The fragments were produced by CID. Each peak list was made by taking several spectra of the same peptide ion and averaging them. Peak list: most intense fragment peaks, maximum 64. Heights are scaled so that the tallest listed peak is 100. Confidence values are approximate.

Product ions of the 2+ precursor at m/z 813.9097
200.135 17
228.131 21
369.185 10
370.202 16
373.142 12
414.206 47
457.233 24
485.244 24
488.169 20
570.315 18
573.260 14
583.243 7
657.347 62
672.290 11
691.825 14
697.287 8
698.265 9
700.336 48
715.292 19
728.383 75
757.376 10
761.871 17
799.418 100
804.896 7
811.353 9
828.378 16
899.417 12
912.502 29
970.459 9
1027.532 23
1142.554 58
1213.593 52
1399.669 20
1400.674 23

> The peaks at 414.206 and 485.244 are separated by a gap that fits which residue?
Observed difference: 71.038. Matching residue: alanine (A). Residue mass: 71.037.

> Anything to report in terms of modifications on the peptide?
No, nothing to report.

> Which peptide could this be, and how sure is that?
1. NIWADDLAASLSTLH | very high

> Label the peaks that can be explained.
y(8): 799.418
y(7): 728.383
y(6): 657.347
y(11): 1142.554
y(12): 1213.593
y(13)++: 700.336
b(3): 414.206
y(9): 912.502
b(4): 485.244
y(4): 457.233
y(13) isotope: 1400.674
y(10): 1027.532
b(2): 228.131
int(WADD): 488.169
y(13): 1399.669
b(6): 715.292
y(5): 570.315
a(2): 200.135
b(7): 828.378
y(3): 370.202
int(WAD): 373.142
b(8): 899.417
b(9): 970.459
b(7)-NH3: 811.353
b(6)-NH3: 698.265
b(6)-H2O: 697.287
b(5)-NH3: 583.243
prec-H2O++: 804.896

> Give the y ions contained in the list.
y3, y4, y5, y6, y7, y8, y9, y10, y11, y12 and y13.

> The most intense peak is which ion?
The m/z 799.418 peak is y(8), meaning the last 8 residues (AASLSTLH), charge 1+.